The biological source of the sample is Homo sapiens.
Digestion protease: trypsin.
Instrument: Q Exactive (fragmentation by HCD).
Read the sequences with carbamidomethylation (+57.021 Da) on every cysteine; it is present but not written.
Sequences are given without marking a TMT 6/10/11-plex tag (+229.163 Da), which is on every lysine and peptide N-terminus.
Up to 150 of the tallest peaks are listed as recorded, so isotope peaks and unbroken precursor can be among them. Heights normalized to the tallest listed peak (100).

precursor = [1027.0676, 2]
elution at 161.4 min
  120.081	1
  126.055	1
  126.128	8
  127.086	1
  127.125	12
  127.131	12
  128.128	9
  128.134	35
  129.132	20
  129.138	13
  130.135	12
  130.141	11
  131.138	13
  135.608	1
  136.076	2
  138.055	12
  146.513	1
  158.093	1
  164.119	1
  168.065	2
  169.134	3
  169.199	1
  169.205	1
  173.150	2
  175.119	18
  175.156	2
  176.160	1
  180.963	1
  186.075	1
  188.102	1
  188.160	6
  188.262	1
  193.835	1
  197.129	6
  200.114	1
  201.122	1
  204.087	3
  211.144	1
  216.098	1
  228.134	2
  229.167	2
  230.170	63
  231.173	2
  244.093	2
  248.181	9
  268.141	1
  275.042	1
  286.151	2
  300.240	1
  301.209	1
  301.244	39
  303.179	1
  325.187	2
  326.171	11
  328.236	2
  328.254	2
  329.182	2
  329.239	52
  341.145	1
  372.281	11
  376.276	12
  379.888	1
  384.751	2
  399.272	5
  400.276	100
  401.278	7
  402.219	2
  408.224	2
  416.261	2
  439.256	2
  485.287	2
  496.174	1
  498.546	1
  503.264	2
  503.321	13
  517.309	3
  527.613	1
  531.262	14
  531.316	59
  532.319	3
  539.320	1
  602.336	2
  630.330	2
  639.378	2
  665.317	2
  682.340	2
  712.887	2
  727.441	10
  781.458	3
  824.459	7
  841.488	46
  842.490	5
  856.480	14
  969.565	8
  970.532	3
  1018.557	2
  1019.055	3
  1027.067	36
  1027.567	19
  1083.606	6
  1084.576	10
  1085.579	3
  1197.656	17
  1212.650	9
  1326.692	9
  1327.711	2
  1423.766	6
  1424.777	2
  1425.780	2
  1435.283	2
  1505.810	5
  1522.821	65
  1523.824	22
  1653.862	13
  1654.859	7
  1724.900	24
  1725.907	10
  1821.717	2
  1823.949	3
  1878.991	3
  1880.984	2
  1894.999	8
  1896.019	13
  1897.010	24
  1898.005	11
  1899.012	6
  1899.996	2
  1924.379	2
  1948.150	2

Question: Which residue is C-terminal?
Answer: R, arginine.

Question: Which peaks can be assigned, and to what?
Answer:
mz,ion
175.119,y1
303.179,y2
416.261,y3
517.309,y4
841.488,y7
970.532,y8
1084.576,y9
1197.656,y10
1326.692,y11
1522.821,y13
1653.862,y14
1724.900,y15
329.239,b1
400.276,b2
531.316,b3
727.441,b5
856.480,b6
969.565,b7
1083.606,b8
1212.650,b9
158.093,y1-NH3
286.151,y2-NH3
824.459,y7-NH3
301.244,a1
372.281,a2
503.321,a3
1018.557,precursor-NH3++
1027.067,precursor++
169.134,int(PV-CO)
188.102,int(NT-CO)
197.129,int(PV)
211.144,int(PL)
216.098,int(NT)
228.134,int(LN)
244.093,int(NE)
325.187,int(PLN)
326.171,int(PVE)
329.182,int(LNT)
341.145,int(NEP)
439.256,int(PVEL)
539.320,int(PLNTL)
682.340,int(PVELNE)
230.170,whole tag
126.128,reporter
127.125,reporter
127.131,reporter
128.128,reporter
128.134,reporter
129.132,reporter
129.138,reporter
130.135,reporter
130.141,reporter
131.138,reporter
231.173,whole tag isotope
401.278,b2 isotope
532.319,b3 isotope
842.490,y7 isotope
1019.055,precursor-NH3++ isotope
1027.567,precursor++ isotope
1085.579,y9 isotope
1523.824,y13 isotope
1654.859,y14 isotope
1725.907,y15 isotope

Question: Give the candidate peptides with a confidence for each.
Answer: VAMPVELNEPLNTLQR
Confidence: very strong

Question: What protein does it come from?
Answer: Oxysterol-binding protein-related protein 3 (OSBPL3, Q9H4L5), residues 543 to 558.

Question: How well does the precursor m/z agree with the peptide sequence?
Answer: Error -1.7 ppm vs. calculated m/z 1027.0693.

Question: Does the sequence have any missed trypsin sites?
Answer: Zero missed sites.

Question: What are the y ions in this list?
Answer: y1, y2, y3, y4, y7, y8, y9, y10, y11, y13, y14 and y15.